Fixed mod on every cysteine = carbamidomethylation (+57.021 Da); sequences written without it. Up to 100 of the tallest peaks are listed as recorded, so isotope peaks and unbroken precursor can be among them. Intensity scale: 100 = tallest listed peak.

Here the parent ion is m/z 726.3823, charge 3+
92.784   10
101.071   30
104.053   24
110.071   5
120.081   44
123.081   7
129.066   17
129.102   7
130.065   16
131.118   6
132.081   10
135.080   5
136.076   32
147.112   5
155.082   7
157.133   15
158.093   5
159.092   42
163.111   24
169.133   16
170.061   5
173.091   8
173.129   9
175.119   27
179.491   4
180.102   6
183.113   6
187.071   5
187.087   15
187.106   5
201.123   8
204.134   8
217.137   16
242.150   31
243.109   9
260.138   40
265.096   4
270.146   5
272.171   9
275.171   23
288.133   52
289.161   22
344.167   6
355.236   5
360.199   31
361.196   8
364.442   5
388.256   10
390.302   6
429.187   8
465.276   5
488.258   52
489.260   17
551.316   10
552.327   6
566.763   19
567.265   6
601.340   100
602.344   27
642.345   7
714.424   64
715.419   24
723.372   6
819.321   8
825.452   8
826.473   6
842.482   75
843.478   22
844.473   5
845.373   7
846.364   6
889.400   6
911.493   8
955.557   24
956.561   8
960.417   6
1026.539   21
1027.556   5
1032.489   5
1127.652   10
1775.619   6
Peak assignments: 175.119 y1 | 289.161 y2 | 360.199 y3 | 488.258 y4 | 601.340 y5 | 714.424 y6 | 842.482 y7 | 955.557 y8 | 1127.652 y10 | 288.133 b2 | 158.093 y1-NH3 | 825.452 y7-NH3 | 845.373 b6-H2O | 260.138 a2 | 155.082 int. TA-H2O | 173.091 int. TA | 173.129 int. VT-CO | 183.113 int. VT-H2O | 187.106 int. SV | 201.123 int. VT | 242.150 int. LQ | 243.109 int. NQ | 355.236 int. LQL | 429.187 int. WNQ | 101.071 immonium Q | 120.081 immonium F | 159.092 immonium W | 489.260 y4 isotope | 602.344 y5 isotope | 843.478 y7 isotope | 956.561 y8 isotope
Leading candidate: TWWNQFSVTALQLLQANR isolated at M+1 (confidence 90%)
Mods: none
Matched intensity: 62%
Protein's organism: Homo sapiens
Order not shown by the fragments: T1-W2, W3-V8, T9-A10

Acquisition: Material from Homo sapiens was analysed. Digestion was done with trypsin. Peptides were fragmented with HCD.